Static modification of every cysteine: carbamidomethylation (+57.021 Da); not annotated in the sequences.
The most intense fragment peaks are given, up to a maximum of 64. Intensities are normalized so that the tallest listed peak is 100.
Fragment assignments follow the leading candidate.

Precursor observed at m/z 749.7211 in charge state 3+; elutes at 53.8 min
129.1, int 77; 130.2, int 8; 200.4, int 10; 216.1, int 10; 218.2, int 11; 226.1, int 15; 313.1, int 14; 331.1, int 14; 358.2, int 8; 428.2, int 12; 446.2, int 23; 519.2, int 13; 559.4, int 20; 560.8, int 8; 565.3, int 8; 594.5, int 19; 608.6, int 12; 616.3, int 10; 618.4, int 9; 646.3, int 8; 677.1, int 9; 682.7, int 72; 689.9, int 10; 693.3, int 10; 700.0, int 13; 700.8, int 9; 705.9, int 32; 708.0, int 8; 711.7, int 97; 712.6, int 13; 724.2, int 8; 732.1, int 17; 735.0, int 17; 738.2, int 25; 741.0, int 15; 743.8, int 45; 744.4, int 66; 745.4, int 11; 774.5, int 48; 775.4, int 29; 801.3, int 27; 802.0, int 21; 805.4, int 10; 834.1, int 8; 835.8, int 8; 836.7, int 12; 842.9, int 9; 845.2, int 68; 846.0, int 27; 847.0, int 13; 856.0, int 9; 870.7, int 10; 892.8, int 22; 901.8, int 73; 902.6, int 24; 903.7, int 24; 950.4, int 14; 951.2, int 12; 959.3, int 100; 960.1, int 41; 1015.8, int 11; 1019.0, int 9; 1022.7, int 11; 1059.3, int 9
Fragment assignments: 218.2 -> y2; 519.2 -> y5; 618.4 -> y6; 774.5 -> y8; 616.3 -> y12^2; 801.3 -> y16^2; 845.2 -> y17^2; 901.8 -> y18^2; 959.3 -> y19^2; 682.7 -> y20^3; 711.7 -> y21^3; 331.1 -> b3; 446.2 -> b4; 559.4 -> b5; 646.3 -> b6; 129.1 -> y1-18; 835.8 -> y17-18^2; 313.1 -> b3-18; 428.2 -> b4-18; 1015.8 -> y10 or b20^2; 775.4 -> y8 13C
Interpretation: DSKDLSDANANTLKGVVEATAK
Probability: 0.99
Chemical formula: C93H159N27O37
Intensity explained: 52%
Bonds covered: 11 of 21
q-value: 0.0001
Taxon: Methylorubrum extorquens
Order not fixed by the main ion series: D7-A10, N11-K14, G15-V16, E18-T20, A21-K22

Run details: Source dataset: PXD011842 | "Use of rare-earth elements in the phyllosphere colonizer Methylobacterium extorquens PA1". Source species: Methylorubrum extorquens PA1. Conditions of this sample: strain: PA1; material: bacterial cells; setting: in planta (Arabidopsis thaliana phyllosphere). Proteolytic enzyme: trypsin. Tandem mass spectra were obtained on Orbitrap Fusion by means of HCD fragmentation. Fragment tolerance: 0.5 m/z.